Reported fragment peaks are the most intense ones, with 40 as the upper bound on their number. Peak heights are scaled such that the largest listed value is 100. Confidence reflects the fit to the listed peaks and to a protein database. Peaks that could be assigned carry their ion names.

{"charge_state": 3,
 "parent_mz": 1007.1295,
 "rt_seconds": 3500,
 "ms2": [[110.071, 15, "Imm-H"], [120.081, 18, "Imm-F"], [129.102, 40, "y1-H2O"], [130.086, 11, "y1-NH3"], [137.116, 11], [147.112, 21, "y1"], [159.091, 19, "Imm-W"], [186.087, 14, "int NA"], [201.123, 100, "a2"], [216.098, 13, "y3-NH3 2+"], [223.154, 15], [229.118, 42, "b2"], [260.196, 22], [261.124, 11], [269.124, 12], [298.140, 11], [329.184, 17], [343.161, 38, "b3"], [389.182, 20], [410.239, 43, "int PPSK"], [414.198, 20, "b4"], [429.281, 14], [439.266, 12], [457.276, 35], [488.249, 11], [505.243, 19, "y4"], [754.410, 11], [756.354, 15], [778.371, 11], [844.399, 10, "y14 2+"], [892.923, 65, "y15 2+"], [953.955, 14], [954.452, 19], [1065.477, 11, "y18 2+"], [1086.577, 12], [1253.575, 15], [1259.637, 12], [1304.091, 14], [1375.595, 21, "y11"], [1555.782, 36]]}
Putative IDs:
  DLNATFDLSEEPPSKPSFHEC(cam)IGWDK | 90%
Precursor mass error: -1.3 ppm | Precursor neutral mass: 3018.367 Da | Stretches of unproven order: D1-L2, T5-L8, S9-E11, P13-K15, P16-I22, G23-D25

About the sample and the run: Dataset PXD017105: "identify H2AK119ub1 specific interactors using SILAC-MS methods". The sample derives from Homo sapiens. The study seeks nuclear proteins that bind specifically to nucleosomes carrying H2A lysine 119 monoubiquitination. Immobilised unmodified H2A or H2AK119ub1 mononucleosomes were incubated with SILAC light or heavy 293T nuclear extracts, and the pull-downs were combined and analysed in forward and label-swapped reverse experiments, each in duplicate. Sample details: strain: HEK293T; material: nuclear extract pull-down; extract: mononucleosome pull-down, in-gel digest; bait: H2AK119ub1 mononucleosome and unmodified H2A mononucleosome mixed. Protein digestion was performed with trypsin. Instrument used: Q Exactive. Fragmentation used: HCD.